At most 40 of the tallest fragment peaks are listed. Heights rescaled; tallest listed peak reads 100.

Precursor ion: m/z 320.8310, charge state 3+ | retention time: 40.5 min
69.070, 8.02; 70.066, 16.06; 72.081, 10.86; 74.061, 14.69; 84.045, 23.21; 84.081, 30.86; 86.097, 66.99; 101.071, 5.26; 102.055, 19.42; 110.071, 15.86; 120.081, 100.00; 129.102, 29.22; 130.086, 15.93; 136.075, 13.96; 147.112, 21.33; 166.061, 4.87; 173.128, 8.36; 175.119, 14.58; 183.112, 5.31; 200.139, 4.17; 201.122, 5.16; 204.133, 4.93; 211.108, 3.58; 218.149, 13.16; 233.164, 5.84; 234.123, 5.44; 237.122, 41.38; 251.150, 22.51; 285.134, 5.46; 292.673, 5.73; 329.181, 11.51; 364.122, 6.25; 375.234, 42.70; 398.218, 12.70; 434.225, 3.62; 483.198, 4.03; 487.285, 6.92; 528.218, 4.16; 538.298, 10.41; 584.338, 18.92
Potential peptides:
1. IHFESEAK, 99%
Molecular formula: C43H65N11O14 | Calculated monoisotopic mass: 959.4712 Da | Share of listed intensity explained: 63% | Backbone bonds with an ion: 5 of 7 | Protein: Protein BCP1 (BCP1, Q06338) | Observed mass: 959.471 Da | Order taken from the database: I1-H2, S5-E6
Ions assigned:
69.070, 8.02 <?>; 70.066, 16.06 <?>; 72.081, 10.86 <?>; 74.061, 14.69 <y1++>; 84.045, 23.21 <immonium E-H2O>; 84.081, 30.86 <immonium K-NH3>; 86.097, 66.99 <immonium L/I>; 101.071, 5.26 <?>; 102.055, 19.42 <immonium E>; 110.071, 15.86 <immonium H>; 120.081, 100.00 <immonium F>; 129.102, 29.22 <y1-H2O>; 130.086, 15.93 <y1-NH3>; 136.075, 13.96 <?>; 147.112, 21.33 <y1>; 166.061, 4.87 <?>; 173.128, 8.36 <?>; 175.119, 14.58 <?>; 183.112, 5.31 <?>; 200.139, 4.17 <y2-H2O>; 201.122, 5.16 <y2-NH3>; 204.133, 4.93 <?>; 211.108, 3.58 <?>; 218.149, 13.16 <y2>; 233.164, 5.84 <?>; 234.123, 5.44 <?>; 237.122, 41.38 <?>; 251.150, 22.51 <b2>; 285.134, 5.46 <int. HF>; 292.673, 5.73 <?>; 329.181, 11.51 <y3-H2O>; 364.122, 6.25 <?>; 375.234, 42.70 <?>; 398.218, 12.70 <b3>; 434.225, 3.62 <y4>; 483.198, 4.03 <?>; 487.285, 6.92 <?>; 528.218, 4.16 <?>; 538.298, 10.41 <?>; 584.338, 18.92 <?>

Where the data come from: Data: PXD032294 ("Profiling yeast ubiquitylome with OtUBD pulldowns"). The sample originates from Saccharomyces cerevisiae. Conditions of this sample: material: whole cell lysate, affinity pulldown eluate; medium: YPD; time: mid-exponential phase. The peptides result from digestion with trypsin. Acquisition instrument: Q Exactive.